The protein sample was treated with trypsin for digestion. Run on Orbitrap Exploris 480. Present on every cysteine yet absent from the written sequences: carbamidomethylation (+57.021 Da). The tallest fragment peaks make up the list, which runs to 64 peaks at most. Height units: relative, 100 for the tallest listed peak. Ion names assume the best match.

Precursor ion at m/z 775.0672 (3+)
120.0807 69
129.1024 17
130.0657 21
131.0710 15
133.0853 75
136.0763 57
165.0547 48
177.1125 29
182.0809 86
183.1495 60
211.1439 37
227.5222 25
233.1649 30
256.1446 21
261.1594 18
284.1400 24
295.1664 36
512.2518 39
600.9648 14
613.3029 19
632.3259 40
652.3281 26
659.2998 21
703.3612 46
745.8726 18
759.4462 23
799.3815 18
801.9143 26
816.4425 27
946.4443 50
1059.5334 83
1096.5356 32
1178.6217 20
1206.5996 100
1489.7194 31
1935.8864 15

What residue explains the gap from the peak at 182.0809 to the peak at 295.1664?
A difference of 113.0855 is observed; it matches leucine or isoleucine (L/I), residue mass 113.0841.

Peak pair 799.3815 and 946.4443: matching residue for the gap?
Measured gap 147.0628 versus residue mass 147.0684: a match to phenylalanine (F).

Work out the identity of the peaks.
182.0809 → y1
295.1664 → y2
261.1594 → b2
799.3815 → b7
946.4443 → b8
1059.5334 → b9
1206.5996 → b10
652.3281 → b11++
1489.7194 → b12
801.9143 → b13++
703.3612 → y6-H2O
816.4425 → y7-H2O
1096.5356 → y18-H2O++
233.1649 → a2
183.1495 → int PI-CO
211.1439 → int PI
256.1446 → int PW-CO
284.1400 → int PW
512.2518 → int PWLD
613.3029 → int PWLDT
120.0807 → imm(F)
136.0763 → imm(Y)

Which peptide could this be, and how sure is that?
IFNEGTHFIFPWLDTPIIY - high, 99%

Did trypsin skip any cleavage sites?
No, none.

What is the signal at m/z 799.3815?
m/z 799.3815 is assigned as b7, that is, the first 7 residues (IFNEGTH), charge 1+.

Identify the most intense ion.
It is b10 at m/z 1206.5996: the first 10 residues (IFNEGTHFIF), charge 1+.

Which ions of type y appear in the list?
y1 and y2.